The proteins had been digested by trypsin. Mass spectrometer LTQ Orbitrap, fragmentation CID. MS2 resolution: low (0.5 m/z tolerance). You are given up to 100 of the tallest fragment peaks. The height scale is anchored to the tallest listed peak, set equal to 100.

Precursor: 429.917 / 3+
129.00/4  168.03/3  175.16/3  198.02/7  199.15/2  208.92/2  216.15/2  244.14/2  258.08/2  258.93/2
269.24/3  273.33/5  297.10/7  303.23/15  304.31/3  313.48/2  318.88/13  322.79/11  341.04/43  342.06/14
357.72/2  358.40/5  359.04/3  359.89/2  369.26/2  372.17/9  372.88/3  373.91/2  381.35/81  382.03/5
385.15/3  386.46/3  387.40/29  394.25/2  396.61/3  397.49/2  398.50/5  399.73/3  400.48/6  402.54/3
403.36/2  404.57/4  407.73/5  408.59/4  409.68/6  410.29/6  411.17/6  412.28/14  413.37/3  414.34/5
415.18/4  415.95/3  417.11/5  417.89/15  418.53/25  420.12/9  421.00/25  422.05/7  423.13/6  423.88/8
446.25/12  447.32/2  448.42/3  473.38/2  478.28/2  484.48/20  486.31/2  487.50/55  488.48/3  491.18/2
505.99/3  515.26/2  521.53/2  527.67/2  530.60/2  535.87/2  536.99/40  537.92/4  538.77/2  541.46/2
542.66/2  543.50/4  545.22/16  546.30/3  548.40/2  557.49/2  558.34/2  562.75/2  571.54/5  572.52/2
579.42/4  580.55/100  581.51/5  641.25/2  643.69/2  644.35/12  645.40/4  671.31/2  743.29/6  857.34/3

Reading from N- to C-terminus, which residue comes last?
Arginine (R)

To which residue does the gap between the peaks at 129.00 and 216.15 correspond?
The gap amounts to 87.15; the matching residue is serine (S) at residue mass 87.03.

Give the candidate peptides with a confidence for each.
GASVINTVKDKR
Reliability: 99%

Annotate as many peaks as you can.
y1 (175.16) | y2 (303.23) | y3 (418.53) | y8(2+) (487.50) | y9(2+) (536.99) | y10(2+) (580.55) | y10(3+) (387.40) | b2 (129.00) | b3 (216.15) | b10-H2O(2+) (484.48) | b11(3+) or b8(2+) (372.17)

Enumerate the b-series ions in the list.
b2 and b3.